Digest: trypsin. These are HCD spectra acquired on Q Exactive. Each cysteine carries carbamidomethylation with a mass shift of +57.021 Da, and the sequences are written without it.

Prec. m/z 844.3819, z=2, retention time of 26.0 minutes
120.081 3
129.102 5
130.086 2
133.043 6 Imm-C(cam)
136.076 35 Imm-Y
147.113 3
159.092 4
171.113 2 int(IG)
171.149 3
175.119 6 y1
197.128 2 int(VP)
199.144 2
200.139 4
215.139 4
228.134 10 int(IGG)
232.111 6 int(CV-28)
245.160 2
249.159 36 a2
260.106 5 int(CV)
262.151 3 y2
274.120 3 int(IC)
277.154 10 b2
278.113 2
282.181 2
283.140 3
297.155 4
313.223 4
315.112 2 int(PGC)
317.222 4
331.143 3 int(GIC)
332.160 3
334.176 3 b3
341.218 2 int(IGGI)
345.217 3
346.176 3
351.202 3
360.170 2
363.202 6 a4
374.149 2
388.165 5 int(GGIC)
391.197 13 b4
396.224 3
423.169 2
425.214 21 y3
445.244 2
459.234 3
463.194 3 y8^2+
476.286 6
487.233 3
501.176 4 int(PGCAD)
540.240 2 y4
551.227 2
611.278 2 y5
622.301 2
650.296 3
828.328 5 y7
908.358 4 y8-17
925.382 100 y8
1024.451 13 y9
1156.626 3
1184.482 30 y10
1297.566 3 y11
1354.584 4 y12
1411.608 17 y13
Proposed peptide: YIGGICVPGCADYSR, probability 99%
PTMs: only the fixed ones; Formula: C72H110N20O23S2; Precursor mass error: -0.1 ppm; Share of listed intensity explained: 79%; Bonds covered: 12 of 14; Precursor neutral mass: 1686.749 Da; Order not shown by the fragments: Y1-I2, G9-C10